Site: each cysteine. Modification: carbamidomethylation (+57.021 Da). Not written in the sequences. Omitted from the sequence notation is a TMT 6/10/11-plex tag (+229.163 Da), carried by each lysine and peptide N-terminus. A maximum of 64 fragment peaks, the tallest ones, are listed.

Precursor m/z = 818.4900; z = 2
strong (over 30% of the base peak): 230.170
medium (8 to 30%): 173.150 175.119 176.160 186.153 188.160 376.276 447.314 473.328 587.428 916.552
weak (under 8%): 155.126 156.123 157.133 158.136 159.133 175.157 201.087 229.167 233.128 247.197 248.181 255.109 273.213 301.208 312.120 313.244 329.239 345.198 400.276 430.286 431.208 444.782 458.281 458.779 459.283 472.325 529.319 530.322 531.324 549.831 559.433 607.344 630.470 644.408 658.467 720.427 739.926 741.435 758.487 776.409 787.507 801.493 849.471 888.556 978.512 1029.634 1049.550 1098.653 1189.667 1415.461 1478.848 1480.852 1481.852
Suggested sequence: KAEELCAK
Certainty: high, 99%
Molecular formula: C63[13C]12H129N14[15N]3O20S | Bonds covered: 7 of 7 | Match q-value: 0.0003 | Precursor neutral mass: 1634.965 Da
Assigned peaks: 230.170 [tag ion], 376.276 [y(1)], 430.286 [y(2)-NH3], 447.314 [y(2)], 458.779 [b(4)^2+], 559.433 [a(1)], 587.428 [b(1)], 607.344 [y(3)], 630.470 [a(2)], 658.467 [b(2)], 720.427 [y(4)], 787.507 [b(3)], 849.471 [y(5)], 888.556 [a(4)], 916.552 [b(4)], 978.512 [y(6)], 1029.634 [b(5)], 1049.550 [y(7)], 1189.667 [b(6)]

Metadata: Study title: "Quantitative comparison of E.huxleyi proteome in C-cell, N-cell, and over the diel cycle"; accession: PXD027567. Source species: Emiliania huxleyi. Enzyme used for proteolysis: trypsin. Instrument and fragmentation method: Q Exactive HF, HCD.